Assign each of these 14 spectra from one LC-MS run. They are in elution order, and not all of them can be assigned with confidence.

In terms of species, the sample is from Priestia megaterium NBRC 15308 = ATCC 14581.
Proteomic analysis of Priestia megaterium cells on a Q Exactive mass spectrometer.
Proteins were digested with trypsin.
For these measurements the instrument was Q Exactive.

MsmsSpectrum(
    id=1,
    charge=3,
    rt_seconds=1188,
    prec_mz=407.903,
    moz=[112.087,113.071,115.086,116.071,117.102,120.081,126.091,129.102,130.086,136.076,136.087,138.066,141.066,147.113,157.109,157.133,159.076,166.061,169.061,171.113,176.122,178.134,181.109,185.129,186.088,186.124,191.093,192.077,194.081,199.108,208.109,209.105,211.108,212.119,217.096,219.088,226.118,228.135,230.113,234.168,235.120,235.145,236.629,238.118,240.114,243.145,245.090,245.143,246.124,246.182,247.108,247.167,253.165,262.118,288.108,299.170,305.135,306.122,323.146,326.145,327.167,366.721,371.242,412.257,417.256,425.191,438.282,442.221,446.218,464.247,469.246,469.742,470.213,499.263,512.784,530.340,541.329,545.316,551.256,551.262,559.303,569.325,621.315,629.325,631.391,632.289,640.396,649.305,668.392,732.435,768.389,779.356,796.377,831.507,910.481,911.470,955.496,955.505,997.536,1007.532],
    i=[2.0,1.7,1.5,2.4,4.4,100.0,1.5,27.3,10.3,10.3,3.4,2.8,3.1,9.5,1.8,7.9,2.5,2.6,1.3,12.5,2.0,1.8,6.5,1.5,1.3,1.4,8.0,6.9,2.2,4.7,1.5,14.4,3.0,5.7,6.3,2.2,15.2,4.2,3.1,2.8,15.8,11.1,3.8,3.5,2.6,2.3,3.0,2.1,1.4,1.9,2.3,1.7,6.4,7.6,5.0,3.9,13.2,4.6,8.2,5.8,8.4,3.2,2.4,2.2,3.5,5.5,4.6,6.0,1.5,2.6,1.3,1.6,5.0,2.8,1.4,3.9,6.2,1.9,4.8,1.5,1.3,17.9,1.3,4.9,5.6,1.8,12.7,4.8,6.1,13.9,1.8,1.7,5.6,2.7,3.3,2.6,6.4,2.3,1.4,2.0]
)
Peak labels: 417.256 (y3) | 530.340 (y4) | 631.391 (y5) | 732.435 (y6) | 366.721 (y6(2+)) | 831.507 (y7) | 228.135 (b2) | 157.109 (y1-18) | 211.108 (b2-17) | 112.087 (imm(R-17)) | 136.076 (imm(Y))
Top candidate: VQYVTTINKR
Assignment confidence: strong, 90%
Close rivals: none in contention
Chemical formula: C54H92N16O16; Share of listed intensity explained: 9%; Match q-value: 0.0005; Organism: Priestia megaterium

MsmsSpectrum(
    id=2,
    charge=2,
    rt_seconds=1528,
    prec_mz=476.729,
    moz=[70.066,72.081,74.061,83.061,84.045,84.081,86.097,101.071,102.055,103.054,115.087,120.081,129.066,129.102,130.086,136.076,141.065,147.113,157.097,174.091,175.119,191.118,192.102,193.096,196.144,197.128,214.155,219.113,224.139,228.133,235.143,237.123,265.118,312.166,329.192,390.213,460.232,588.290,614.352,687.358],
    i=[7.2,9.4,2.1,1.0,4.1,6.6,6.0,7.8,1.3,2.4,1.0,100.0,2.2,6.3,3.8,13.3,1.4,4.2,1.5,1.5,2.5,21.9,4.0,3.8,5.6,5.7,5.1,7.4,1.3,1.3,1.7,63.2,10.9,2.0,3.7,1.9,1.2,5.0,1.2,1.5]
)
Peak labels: 147.113 (y1) | 390.213 (y3) | 219.113 (b2) | 129.102 (y1-18) | 130.086 (y1-17) | 191.118 (a2) | 84.045 (imm(E-18)) | 84.081 (imm(K-17)) | 101.071 (imm(Q)) | 102.055 (imm(E)) | 120.081 (imm(F))
Top candidate: FAESQGWK
Assignment confidence: strong, 90%
Close rivals: none in contention
Chemical formula: C44H61N11O13; Share of listed intensity explained: 49%; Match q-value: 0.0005; Organism: Priestia megaterium
Probable co-eluting peptide: TYVGAMPGR (2+, m/z 476.24): 175.119 (y1) | 265.118 (b2) | 329.192 (y3) | 460.232 (y4) | 588.290 (y6) | 687.358 (y7)

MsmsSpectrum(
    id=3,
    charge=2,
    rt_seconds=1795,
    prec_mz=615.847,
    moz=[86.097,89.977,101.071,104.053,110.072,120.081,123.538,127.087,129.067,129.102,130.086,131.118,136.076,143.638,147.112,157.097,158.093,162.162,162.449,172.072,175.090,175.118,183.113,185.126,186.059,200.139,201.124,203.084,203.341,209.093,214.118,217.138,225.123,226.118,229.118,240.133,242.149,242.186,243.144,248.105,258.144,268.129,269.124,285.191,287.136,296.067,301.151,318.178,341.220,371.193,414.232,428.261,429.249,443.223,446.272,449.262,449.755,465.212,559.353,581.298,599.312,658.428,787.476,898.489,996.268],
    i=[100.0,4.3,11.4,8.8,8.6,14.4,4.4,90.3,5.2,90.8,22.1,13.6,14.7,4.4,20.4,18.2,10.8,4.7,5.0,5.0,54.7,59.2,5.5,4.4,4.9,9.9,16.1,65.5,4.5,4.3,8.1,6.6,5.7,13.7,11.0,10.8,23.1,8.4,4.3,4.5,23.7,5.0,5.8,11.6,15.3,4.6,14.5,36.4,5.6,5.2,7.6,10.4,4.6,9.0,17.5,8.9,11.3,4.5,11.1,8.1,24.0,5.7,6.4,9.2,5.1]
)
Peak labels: 147.112 (y1) | 318.178 (y3) | 446.272 (y4) | 559.353 (y5) | 658.428 (y6) | 787.476 (y7) | 203.084 (b2) | 129.102 (y1-18) | 130.086 (y1-17) | 301.151 (y3-17) | 428.261 (y4-18) | 429.249 (y4-17) | 898.489 (y8-17) | 449.262 (y8-18(2+)) | 449.755 (y8-17(2+)) | 175.090 (a2) | 371.193 (int(LQE)) | 86.097 (imm(L/I)) | 101.071 (imm(Q)) | 104.053 (imm(M))
Top candidate: AMLQEVIKNGK
Assignment confidence: very strong, 99%
Close rivals: none in contention
Chemical formula: C53H95N15O16S; Share of listed intensity explained: 49%; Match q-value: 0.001; Organism: Priestia megaterium

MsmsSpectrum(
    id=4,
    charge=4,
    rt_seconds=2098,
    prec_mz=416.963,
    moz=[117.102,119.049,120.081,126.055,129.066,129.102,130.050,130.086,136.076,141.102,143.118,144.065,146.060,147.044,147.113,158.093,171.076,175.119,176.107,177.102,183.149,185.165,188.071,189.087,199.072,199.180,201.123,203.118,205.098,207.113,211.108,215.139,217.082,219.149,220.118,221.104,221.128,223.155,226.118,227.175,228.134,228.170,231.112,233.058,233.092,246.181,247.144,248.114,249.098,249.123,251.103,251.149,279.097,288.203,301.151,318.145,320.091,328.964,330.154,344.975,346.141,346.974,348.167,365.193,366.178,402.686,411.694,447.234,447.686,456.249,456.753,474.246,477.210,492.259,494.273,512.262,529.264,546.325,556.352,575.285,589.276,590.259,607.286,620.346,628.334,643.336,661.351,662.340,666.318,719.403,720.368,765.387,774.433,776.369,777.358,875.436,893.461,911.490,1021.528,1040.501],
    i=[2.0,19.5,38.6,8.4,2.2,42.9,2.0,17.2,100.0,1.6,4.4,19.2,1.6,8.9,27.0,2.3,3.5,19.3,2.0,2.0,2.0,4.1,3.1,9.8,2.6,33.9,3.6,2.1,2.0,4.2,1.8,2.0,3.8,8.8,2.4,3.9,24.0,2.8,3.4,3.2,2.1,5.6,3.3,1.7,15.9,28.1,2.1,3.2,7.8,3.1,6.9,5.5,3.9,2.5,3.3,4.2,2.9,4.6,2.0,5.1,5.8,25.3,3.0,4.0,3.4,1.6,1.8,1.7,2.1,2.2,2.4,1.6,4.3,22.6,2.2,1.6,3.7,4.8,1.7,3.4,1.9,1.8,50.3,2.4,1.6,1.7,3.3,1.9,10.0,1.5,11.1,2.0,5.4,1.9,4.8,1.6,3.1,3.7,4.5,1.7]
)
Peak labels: 147.113 (y1) | 246.181 (y2) | 546.325 (y5) | 661.351 (y6) | 774.433 (y7) | 911.490 (y8) | 456.249 (y8(2+)) | 279.097 (b2) | 129.102 (y1-18) | 130.086 (y1-17) | 228.170 (y2-18) | 643.336 (y6-18) | 251.103 (a2) | 301.151 (int(DKG)) | 365.193 (int(VQH)) | 366.178 (int(HLD)) | 494.273 (int(HLDK)) | 512.262 (int(FVQH)) | 120.081 (imm(F)) | 136.076 (imm(Y)) | 456.753 (y8(2+) iso1)
Top candidate: YDTFVQHLDKGDVK
Assignment confidence: very strong, 99%
Close rivals: none in contention
Chemical formula: C75H113N19O24; Share of listed intensity explained: 40%; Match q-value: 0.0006; Organism: Priestia megaterium

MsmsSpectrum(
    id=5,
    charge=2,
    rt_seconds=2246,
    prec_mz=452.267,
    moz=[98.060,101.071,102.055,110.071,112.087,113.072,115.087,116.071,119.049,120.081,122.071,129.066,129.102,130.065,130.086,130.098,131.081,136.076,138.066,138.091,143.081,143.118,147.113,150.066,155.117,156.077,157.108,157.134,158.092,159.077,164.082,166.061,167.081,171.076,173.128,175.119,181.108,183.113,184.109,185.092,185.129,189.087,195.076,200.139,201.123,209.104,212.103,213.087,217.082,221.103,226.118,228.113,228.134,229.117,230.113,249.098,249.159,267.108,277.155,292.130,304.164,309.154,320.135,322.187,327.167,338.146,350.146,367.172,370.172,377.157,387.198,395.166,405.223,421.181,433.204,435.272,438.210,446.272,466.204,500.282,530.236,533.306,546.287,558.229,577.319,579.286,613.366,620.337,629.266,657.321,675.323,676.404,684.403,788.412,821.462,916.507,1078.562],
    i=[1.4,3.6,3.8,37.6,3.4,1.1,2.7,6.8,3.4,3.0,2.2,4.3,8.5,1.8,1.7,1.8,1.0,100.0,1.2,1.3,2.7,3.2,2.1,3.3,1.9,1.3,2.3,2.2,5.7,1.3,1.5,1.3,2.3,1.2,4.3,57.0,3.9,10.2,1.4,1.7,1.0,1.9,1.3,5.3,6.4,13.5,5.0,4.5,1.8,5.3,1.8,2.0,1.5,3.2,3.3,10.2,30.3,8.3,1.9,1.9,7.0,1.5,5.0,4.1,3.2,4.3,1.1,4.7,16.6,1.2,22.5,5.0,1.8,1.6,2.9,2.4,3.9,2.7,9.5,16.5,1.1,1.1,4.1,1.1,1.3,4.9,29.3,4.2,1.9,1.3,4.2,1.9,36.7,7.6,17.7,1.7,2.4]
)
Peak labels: 175.119 (y1) | 446.272 (y4) | 533.306 (y5) | 620.337 (y6) | 157.108 (y1-18) | 158.092 (y1-17) | 143.118 (a2) | 112.087 (imm(R-17))
Top candidate: GLISSSLAR
Assignment confidence: strong, 90%
Close rivals: none in contention
Chemical formula: C38H70N12O13; Share of listed intensity explained: 12%; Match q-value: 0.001; Organism: Priestia megaterium
Probable co-eluting peptide: LYGAEHAIIPDR (3+, m/z 452.24): 277.155 (b2) | 387.198 (y3) | 500.282 (y4) | 613.366 (y5) | 684.403 (y6) | 821.462 (y7) | 1078.562 (y10)

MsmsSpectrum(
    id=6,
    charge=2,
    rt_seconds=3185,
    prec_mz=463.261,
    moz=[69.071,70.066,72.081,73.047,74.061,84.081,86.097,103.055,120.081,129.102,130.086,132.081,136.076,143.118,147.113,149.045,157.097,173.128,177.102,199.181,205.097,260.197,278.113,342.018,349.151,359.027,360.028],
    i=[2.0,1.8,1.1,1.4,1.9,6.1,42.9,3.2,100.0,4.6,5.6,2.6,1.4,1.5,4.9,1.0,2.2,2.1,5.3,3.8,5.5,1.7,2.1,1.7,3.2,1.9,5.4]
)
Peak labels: 147.113 (y1) | 260.197 (y2) | 205.097 (b2) | 129.102 (y1-18) | 130.086 (y1-17) | 177.102 (a2) | 278.113 (int(NY)) | 349.151 (int(NYA)) | 84.081 (imm(K-17)) | 86.097 (imm(L/I)) | 120.081 (imm(F)) | 136.076 (imm(Y))
Top candidate: FGINYAIK
Assignment confidence: strong, 90%
Close rivals: none in contention
Chemical formula: C45H68N10O11; Share of listed intensity explained: 85%; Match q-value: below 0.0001; Organism: Priestia megaterium

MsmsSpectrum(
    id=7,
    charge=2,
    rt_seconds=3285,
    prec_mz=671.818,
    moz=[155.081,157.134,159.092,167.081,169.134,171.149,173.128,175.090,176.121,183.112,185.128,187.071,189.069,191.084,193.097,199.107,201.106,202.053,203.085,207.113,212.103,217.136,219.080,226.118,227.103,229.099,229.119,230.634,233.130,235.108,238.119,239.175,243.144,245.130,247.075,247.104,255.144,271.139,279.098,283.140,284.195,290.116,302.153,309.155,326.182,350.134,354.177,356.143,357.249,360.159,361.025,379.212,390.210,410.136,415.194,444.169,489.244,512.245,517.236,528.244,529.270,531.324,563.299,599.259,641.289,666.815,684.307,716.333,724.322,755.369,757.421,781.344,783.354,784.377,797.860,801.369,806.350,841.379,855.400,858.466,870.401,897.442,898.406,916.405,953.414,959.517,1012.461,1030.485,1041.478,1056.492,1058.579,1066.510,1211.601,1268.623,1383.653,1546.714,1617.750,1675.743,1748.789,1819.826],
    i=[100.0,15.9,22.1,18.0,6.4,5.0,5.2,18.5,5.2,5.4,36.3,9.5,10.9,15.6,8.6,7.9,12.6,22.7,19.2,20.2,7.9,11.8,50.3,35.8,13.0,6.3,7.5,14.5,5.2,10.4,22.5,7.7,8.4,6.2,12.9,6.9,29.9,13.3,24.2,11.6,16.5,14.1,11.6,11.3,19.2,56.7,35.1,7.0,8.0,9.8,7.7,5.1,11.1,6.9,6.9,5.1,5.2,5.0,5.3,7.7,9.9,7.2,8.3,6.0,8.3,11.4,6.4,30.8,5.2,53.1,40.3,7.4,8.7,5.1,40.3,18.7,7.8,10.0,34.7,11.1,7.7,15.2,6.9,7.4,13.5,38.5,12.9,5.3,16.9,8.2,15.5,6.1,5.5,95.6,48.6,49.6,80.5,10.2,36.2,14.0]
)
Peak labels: 563.299 (y4) | 855.400 (y6) | 1041.478 (y7) | 1211.601 (y9) | 189.069 (b2) | 302.153 (b3) | 512.245 (y7-18(2+)) | 159.092 (imm(W))
Top candidate: MGLWYEEMKR
Assignment confidence: strong, 90%
Close rivals: none in contention
Chemical formula: C60H91N15O16S2; Share of listed intensity explained: 7%; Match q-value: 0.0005; Organism: Priestia megaterium
Probable co-eluting peptide: ALVVTTPEVSAVR (2+, m/z 671.39): 185.128 (b2) | 284.195 (b3) | 531.324 (y5) | 757.421 (y7) | 858.466 (y8) | 959.517 (y9) | 1058.579 (y10)

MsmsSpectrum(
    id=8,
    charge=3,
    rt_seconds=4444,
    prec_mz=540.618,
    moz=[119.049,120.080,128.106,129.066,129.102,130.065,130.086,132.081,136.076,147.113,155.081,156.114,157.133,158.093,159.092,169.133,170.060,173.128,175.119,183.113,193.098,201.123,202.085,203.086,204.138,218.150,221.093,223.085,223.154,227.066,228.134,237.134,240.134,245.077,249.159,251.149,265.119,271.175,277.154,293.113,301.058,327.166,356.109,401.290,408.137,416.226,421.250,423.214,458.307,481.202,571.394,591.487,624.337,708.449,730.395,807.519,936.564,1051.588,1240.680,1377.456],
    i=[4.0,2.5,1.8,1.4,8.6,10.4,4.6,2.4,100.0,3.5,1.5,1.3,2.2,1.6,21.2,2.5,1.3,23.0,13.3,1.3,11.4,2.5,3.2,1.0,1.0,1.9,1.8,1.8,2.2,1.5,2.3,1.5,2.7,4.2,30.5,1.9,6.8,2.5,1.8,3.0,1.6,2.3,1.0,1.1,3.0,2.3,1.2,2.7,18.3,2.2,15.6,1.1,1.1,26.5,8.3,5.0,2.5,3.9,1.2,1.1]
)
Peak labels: 175.119 (y1) | 401.290 (y3) | 458.307 (y4) | 571.394 (y5) | 708.449 (y6) | 807.519 (y7) | 936.564 (y8) | 1051.588 (y9) | 277.154 (b2) | 158.093 (y1-17) | 271.175 (y2-17) | 249.159 (a2) | 223.154 (int(HI-28)) | 227.066 (int(ED-18)) | 237.134 (int(VH)) | 245.077 (int(ED)) | 251.149 (int(HI)) | 265.119 (int(YE-28)) | 293.113 (int(YE)) | 408.137 (int(YED)) | 481.202 (int(DEVH)) | 136.076 (imm(Y))
Top candidate: YLYEDEVHIGIIR
Assignment confidence: very strong, 99%
Close rivals: none in contention
Chemical formula: C75H114N18O22; Share of listed intensity explained: 63%; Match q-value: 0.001; Organism: Priestia megaterium

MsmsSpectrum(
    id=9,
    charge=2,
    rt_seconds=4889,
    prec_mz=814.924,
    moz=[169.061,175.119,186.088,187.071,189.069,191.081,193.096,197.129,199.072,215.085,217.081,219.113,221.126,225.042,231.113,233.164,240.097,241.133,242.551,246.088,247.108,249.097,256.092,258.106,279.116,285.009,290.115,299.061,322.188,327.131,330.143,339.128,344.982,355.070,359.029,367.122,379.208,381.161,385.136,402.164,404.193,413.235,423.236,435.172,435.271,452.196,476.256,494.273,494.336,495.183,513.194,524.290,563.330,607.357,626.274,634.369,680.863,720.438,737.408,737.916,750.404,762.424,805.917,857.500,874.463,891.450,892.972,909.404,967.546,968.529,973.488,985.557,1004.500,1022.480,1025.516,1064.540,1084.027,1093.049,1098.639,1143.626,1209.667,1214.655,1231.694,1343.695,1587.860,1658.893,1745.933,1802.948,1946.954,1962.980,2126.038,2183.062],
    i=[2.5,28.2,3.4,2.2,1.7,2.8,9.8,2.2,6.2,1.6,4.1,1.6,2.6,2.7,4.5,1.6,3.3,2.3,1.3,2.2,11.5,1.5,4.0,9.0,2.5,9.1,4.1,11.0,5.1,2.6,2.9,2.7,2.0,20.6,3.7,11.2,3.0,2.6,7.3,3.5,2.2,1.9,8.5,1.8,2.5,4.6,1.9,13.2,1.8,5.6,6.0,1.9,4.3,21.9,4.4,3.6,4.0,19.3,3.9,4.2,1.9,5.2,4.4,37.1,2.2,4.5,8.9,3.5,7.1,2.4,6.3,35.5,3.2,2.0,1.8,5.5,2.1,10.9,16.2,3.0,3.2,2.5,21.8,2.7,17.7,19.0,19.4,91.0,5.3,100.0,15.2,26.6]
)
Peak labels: 175.119 (y1) | 322.188 (y2) | 423.236 (y3) | 494.273 (y4) | 607.357 (y5) | 720.438 (y6) | 857.500 (y7) | 985.557 (y8) | 1098.639 (y9) | 750.404 (y13(2+)) | 187.071 (b2) | 909.404 (b8) | 1022.480 (b9) | 476.256 (y4-18) | 967.546 (y8-18) | 968.529 (y8-17) | 1209.667 (y10-17) | 169.061 (b2-18) | 256.092 (b3-18) | 385.136 (b4-18) | 513.194 (b5-18) | 626.274 (b6-18) | 805.917 (p-18(2+)) | 379.208 (int(IQH)) | 402.164 (int(GSEQ)) | 435.271 (int(HILA))
Top candidate: EGSEQIQHILATFR
Assignment confidence: very strong, 99%
Close rivals: none in contention
Chemical formula: C71H113N21O23; Share of listed intensity explained: 30%; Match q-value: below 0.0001; Organism: Priestia megaterium

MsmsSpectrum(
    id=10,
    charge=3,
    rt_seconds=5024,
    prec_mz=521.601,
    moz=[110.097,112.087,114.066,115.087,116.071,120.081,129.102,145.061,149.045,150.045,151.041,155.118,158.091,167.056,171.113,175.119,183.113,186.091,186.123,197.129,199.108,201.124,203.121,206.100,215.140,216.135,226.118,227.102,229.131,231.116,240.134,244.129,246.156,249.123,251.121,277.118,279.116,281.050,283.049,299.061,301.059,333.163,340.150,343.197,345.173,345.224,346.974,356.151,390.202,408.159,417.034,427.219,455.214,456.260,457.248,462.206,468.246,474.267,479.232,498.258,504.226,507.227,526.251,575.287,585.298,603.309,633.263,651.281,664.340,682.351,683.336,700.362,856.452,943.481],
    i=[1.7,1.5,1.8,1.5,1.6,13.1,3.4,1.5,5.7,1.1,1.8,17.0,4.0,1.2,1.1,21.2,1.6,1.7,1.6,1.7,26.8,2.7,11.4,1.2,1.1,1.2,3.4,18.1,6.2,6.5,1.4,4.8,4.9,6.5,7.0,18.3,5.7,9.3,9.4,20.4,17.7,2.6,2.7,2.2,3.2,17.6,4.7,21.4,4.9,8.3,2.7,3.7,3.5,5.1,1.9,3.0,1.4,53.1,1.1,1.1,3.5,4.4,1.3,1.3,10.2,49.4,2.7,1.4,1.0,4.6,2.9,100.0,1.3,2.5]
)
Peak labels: 175.119 (y1) | 246.156 (y2) | 345.224 (y3) | 474.267 (y4) | 603.309 (y5) | 700.362 (y6) | 856.452 (y8) | 943.481 (y9) | 231.116 (b2) | 507.227 (b4) | 158.091 (y1-17) | 229.131 (y2-17) | 456.260 (y4-18) | 585.298 (y5-18) | 682.351 (y6-18) | 683.336 (y6-17) | 203.121 (a2) | 479.232 (a4) | 145.061 (int(SG)) | 171.113 (int(VA)) | 183.113 (int(IS-18)) | 197.129 (int(VP)) | 199.108 (int(PE-28)) | 201.124 (int(IS)) | 226.118 (int(SGV-18)) | 227.102 (int(PE)) | 244.129 (int(SGV)) | 249.123 (int(FE-28)) | 251.121 (int(MF-28)) | 277.118 (int(FE)) | 279.116 (int(MF)) | 390.202 (int(FEI)) | 408.159 (int(MFE)) | 455.214 (int(VPEE)) | 526.251 (int(PEEVA)) | 112.087 (imm(R-17)) | 120.081 (imm(F))
Top candidate: VMFEISGVPEEVAR
Assignment confidence: very strong, 99%
Close rivals: none in contention
Chemical formula: C69H111N17O22S; Share of listed intensity explained: 73%; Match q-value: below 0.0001; Organism: Priestia megaterium

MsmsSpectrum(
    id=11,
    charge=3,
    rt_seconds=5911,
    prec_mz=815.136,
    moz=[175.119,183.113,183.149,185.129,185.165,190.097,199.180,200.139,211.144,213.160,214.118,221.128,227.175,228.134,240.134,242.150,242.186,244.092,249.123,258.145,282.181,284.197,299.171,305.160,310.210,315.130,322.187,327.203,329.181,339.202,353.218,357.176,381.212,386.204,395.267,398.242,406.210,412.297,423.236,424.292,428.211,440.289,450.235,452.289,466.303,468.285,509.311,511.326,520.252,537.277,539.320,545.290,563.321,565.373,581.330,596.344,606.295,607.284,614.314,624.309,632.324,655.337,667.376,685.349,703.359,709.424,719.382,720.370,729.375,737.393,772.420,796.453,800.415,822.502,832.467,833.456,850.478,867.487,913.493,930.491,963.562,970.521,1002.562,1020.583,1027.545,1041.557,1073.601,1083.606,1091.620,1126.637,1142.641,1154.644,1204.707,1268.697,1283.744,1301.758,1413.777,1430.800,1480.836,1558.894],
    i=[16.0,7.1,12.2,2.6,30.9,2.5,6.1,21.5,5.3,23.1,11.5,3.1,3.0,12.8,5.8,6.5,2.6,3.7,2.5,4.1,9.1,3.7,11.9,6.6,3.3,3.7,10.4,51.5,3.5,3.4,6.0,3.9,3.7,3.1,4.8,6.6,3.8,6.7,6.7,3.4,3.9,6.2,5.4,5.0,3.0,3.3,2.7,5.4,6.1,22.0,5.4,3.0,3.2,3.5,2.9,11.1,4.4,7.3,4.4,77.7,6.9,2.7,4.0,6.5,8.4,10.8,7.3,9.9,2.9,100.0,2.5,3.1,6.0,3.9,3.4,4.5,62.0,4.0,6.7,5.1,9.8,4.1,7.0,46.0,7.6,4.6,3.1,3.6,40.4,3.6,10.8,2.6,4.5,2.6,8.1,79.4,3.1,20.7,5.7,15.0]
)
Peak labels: 175.119 (y1) | 322.187 (y2) | 423.236 (y3) | 537.277 (y4) | 624.309 (y5) | 737.393 (y6) | 850.478 (y7) | 963.562 (y8) | 1020.583 (y9) | 1091.620 (y10) | 1204.707 (y11) | 1301.758 (y12) | 1430.800 (y13) | 1558.894 (y14) | 1002.562 (y19(2+)) | 213.160 (b2) | 327.203 (b3) | 440.289 (b4) | 511.326 (b5) | 772.420 (b8) | 1142.641 (b11) | 1480.836 (b15) | 305.160 (y2-17) | 406.210 (y3-17) | 520.252 (y4-17) | 606.295 (y5-18) | 607.284 (y5-17) | 719.382 (y6-18) | 720.370 (y6-17) | 832.467 (y7-18) | 833.456 (y7-17) | 1073.601 (y10-18) | 1283.744 (y12-18) | 1413.777 (y13-17) | 581.330 (b6-17) | 667.376 (b7-18) | 867.487 (b9-18) | 1126.637 (b22-17(2+)) | 185.165 (a2) | 183.149 (int(PI-28)) | 185.129 (int(IA)) | 199.180 (int(LI-28)) | 200.139 (int(NI-28)) | 211.144 (int(PI)) | 214.118 (int(VN)) | 221.128 (int(TF-28)) | 227.175 (int(LI)) | 228.134 (int(NI)) | 240.134 (int(KE-18)) | 242.150 (int(IAG)) | 242.186 (int(IK)) | 249.123 (int(TF)) | 258.145 (int(KE)) | 282.181 (int(PIA)) | 284.197 (int(GLI)) | 299.171 (int(NIA)) | 339.202 (int(PIAG)) | 386.204 (int(NIAS)) | 398.242 (int(VNIA)) | 452.289 (int(PIAGL)) | 468.285 (int(IKEP)) | 565.373 (int(PIAGLI))
Top candidate: IVNIASSSIKEPIAGLILSNTFR
Assignment confidence: very strong, 99%
Close rivals: none in contention
Chemical formula: C110H187N29O33; Share of listed intensity explained: 83%; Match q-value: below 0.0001; Organism: Priestia megaterium

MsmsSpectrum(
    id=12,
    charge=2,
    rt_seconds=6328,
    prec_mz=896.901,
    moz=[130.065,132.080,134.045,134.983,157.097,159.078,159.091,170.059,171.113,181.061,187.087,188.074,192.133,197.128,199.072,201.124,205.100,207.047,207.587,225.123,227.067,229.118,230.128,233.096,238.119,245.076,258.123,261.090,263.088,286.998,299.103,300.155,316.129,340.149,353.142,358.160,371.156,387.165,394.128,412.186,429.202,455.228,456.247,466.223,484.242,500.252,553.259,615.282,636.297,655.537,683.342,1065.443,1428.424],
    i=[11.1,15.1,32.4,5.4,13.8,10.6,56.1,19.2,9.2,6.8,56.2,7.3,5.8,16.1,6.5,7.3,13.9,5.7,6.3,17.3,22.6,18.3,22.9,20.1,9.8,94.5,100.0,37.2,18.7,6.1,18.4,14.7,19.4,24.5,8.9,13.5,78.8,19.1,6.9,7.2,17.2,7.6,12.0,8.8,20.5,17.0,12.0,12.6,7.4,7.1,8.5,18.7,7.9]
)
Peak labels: 134.045 (y1) | 263.088 (y2) | 394.128 (y3) | 1065.443 (y10) | 258.123 (b2) | 387.165 (b3) | 500.252 (b4) | 615.282 (b5) | 245.076 (y2-18) | 230.128 (a2) | 340.149 (int(ELD-18)) | 358.160 (int(ELD)) | 371.156 (int(PTGD)) | 484.242 (int(PTGDL)) | 159.091 (imm(W))
Top candidate: AWELDLPTGDLSTMED
Assignment confidence: very strong, 98%
Close rivals: none in contention
Chemical formula: C77H117N17O30S; Share of listed intensity explained: 52%; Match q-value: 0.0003; Organism: Priestia megaterium

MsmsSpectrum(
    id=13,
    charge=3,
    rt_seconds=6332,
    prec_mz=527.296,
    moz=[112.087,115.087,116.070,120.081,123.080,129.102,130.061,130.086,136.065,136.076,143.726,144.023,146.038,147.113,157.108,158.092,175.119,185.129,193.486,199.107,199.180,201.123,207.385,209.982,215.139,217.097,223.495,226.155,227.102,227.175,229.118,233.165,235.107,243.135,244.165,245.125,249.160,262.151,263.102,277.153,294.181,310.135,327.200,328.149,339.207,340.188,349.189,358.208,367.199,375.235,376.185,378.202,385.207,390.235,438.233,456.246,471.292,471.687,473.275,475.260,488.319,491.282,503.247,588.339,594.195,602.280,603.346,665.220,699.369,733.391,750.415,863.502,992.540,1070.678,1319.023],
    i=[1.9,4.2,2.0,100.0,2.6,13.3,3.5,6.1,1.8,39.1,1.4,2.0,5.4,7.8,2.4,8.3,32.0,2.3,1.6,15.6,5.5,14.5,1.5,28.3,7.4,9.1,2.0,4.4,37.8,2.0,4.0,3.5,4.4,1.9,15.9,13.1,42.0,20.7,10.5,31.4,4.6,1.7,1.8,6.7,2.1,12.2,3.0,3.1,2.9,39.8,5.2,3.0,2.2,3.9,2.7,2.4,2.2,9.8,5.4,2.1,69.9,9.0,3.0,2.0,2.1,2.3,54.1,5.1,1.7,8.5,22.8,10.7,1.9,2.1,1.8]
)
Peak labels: 175.119 (y1) | 262.151 (y2) | 375.235 (y3) | 488.319 (y4) | 603.346 (y5) | 750.415 (y6) | 863.502 (y7) | 992.540 (y8) | 277.153 (b2) | 390.235 (b3) | 491.282 (b4) | 588.339 (b5) | 157.108 (y1-18) | 158.092 (y1-17) | 245.125 (y2-17) | 358.208 (y3-17) | 471.292 (y4-17) | 733.391 (y6-17) | 367.199 (y6-17(2+)) | 473.275 (b4-18) | 699.369 (b6-18) | 249.160 (a2) | 199.107 (int(TP)) | 199.180 (int(IL-28)) | 201.123 (int(LS)) | 215.139 (int(LT)) | 227.102 (int(PE)) | 227.175 (int(IL)) | 229.118 (int(DI)) | 235.107 (int(FD-28)) | 243.135 (int(EI)) | 263.102 (int(FD)) | 328.149 (int(TPE)) | 340.188 (int(PEI)) | 376.185 (int(IFD)) | 602.280 (int(PEIFD)) | 112.087 (imm(R-17)) | 120.081 (imm(F)) | 136.076 (imm(Y))
Top candidate: YILTPEIFDILSR
Assignment confidence: very strong, 99%
Close rivals: none in contention
Chemical formula: C75H118N16O21; Share of listed intensity explained: 80%; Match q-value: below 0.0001

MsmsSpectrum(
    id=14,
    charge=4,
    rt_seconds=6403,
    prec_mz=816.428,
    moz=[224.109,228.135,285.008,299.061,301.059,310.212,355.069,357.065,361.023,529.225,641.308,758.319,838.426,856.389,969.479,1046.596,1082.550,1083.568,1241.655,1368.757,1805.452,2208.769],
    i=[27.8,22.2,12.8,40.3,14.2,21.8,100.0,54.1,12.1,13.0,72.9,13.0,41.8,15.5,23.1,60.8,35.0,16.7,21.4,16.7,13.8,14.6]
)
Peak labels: 641.308 (y5) | 856.389 (y7) | 969.479 (y8) | 1082.550 (y9) | 228.135 (b2) | 529.225 (b5) | 838.426 (b8) | 310.212 (int(PVL))
Top candidate: INDADPVLLTSSAEENLLATILLTNPHMEK
Assignment confidence: weak, 60%
Close rivals: something else [weak, 40%]